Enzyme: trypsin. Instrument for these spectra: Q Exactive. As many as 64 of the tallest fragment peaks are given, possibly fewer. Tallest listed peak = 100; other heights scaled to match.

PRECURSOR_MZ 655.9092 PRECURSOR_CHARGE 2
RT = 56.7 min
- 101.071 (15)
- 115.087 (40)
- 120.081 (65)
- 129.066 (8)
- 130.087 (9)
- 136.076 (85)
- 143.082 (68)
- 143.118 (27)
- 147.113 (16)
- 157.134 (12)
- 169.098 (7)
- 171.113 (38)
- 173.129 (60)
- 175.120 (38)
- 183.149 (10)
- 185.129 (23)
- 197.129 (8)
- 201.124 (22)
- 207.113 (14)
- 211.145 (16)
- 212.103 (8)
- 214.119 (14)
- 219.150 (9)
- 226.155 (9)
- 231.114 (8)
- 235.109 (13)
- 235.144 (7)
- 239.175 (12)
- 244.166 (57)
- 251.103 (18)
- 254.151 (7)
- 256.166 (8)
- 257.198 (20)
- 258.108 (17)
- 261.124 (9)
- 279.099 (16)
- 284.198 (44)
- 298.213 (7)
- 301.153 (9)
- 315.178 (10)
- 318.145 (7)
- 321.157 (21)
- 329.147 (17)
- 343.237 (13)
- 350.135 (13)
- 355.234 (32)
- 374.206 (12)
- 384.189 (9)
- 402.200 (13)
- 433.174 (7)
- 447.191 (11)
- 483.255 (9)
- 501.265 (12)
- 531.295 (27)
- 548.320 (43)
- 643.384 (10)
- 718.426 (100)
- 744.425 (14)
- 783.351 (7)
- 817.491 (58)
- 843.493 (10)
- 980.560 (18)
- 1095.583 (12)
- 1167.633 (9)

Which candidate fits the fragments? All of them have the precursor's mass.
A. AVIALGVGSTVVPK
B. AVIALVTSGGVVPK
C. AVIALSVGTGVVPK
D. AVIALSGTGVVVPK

B
Matched b and y ions: 7 for A, 9 for B, 7 for C and 7 for D.

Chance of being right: 0.99
Peak identities:
y1-NH3	130.087
a2	143.118
y1	147.113
b2	171.113
y2-H2O	226.155
y2	244.166
b3	284.198
y3	343.237
b4	355.234
y7	643.384
y8	744.425
y9	843.493
Probable co-eluting peptide: AAADYVGLPLYR/2 at m/z 654.85, with b2 143.082, y1 175.120, b3 214.119, b4 329.147, y4 548.320, y6 718.426, y7 817.491, y8 980.560, y9 1095.583